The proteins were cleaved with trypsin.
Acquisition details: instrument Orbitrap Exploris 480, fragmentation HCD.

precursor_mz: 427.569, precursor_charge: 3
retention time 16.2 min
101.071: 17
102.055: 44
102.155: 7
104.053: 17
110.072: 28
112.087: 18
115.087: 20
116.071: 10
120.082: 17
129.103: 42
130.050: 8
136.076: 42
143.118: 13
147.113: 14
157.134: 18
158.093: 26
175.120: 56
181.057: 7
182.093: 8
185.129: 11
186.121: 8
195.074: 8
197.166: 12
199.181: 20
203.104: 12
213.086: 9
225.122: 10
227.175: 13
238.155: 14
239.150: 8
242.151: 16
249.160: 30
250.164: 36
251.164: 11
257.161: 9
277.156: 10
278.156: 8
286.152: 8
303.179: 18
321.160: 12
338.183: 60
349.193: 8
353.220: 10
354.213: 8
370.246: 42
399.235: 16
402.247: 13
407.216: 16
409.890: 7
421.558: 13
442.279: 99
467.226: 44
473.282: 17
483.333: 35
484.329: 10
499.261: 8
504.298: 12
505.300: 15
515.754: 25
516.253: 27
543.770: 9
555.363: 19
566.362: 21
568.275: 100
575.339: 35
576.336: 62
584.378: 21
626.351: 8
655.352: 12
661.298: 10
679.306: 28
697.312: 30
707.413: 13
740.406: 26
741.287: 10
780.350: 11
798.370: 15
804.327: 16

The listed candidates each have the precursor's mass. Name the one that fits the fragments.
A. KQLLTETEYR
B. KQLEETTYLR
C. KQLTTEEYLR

The answer is A, KQLLTETEYR. Ion types: b and y; matched: 10 for A, 3 for B and 3 for C.

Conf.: 99%
Fragment annotation: {"imm. Q": 101.071, "imm. E": 102.055, "imm. R-NH3": 112.087, "imm. Y": 136.076, "y1-NH3": 158.093, "y1": 175.120, "b2-H2O": 239.150, "b2": 257.161, "y2-NH3": 321.160, "y2": 338.183, "b3-NH3": 353.220, "b3": 370.246, "y3": 467.226, "b4": 483.333, "b5-H2O": 566.362, "y4": 568.275, "b5": 584.378, "y5-H2O": 679.306, "y5": 697.312, "y6-H2O": 780.350, "y6": 798.370}